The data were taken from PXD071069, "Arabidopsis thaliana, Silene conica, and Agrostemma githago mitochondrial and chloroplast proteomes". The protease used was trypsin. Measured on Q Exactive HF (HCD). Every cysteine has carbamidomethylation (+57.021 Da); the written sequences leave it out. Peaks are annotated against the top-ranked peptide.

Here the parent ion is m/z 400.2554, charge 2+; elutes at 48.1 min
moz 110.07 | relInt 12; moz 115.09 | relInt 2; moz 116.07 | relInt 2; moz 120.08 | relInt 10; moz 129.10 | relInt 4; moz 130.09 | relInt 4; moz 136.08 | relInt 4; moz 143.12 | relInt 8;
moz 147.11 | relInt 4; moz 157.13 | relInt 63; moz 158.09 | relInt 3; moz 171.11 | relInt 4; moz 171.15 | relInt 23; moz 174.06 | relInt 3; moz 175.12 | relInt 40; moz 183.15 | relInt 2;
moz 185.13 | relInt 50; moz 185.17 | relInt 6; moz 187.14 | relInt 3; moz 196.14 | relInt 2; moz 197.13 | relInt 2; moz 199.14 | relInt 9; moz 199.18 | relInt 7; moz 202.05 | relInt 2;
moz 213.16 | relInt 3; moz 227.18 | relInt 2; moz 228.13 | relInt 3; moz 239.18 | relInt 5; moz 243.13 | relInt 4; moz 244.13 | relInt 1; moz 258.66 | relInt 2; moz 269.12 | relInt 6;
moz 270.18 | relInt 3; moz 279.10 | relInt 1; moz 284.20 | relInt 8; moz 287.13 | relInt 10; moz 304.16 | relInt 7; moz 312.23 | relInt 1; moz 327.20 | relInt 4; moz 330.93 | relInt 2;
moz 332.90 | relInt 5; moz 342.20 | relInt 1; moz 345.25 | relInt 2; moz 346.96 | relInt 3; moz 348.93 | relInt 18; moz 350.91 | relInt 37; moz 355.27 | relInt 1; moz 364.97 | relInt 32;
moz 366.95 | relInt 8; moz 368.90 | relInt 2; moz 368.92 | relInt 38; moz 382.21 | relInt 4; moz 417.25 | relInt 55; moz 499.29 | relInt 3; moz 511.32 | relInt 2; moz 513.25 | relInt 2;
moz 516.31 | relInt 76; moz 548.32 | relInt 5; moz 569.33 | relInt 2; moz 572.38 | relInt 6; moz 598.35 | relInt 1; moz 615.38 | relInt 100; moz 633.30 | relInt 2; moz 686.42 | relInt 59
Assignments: 175.12 (y1); 304.16 (y2); 417.25 (y3); 516.31 (y4); 258.66 (y4++); 615.38 (y5); 686.42 (y6); 185.13 (b2); 284.20 (b3); 158.09 (y1-NH3); 287.13 (y2-NH3); 499.29 (y4-NH3); 598.35 (y5-NH3); 157.13 (a2); 143.12 (int. AV-CO); 171.11 (int. AV); 171.15 (int. VV-CO); 185.17 (int. VI-CO); 199.14 (int. VV); 213.16 (int. VI); 243.13 (int. IE); 270.18 (int. AVV); 312.23 (int. VVI); 342.20 (int. VIE)
Match: LAVVIER (confident, 99%)
Modifications: none
Bond coverage: 6 of 6